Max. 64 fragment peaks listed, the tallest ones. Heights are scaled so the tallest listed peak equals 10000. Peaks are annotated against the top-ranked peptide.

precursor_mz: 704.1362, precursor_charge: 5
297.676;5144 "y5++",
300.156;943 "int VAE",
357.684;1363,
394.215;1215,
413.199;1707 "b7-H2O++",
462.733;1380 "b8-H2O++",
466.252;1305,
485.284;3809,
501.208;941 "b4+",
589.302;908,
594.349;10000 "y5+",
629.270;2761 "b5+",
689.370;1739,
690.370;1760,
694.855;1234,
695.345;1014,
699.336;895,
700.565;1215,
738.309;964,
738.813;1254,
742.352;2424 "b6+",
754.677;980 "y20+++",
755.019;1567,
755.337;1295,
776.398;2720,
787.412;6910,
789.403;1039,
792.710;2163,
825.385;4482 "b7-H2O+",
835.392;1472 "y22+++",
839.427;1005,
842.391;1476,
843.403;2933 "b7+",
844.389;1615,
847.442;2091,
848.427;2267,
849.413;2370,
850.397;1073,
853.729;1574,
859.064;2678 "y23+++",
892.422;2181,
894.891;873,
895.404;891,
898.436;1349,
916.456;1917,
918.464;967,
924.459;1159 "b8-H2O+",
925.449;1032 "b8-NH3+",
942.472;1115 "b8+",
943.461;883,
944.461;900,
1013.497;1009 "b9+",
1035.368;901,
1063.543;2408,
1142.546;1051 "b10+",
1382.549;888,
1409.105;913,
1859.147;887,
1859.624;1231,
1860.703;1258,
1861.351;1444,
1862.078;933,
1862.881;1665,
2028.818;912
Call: AYHEQLTVAEITNACFEPANQM[+15.9949]VKCDPRHGK
Estimated confidence: 90%
Mods: oxidation on M22
Chemical formula: C150H234N44O48S3
Matched intensity: 38%
Bonds covered: 9 of 30
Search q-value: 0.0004
From protein: Tubulin alpha-1C chain (TUBA1C, Q9BQE3)
Residues: 281-311
Species: Homo sapiens
Observed mass: 3515.645 Da
Order not shown by the fragments: A1-E4, T12-D26, P27-K31

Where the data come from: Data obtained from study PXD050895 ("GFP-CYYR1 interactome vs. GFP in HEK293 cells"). The biological material was derived from Homo sapiens. Recorded for this sample: strain: HEK293; material: cell lysate; extract: GFP-Trap affinity pull-down. Digested with trypsin. Which instrument and fragmentation? Q Exactive HF-X and HCD.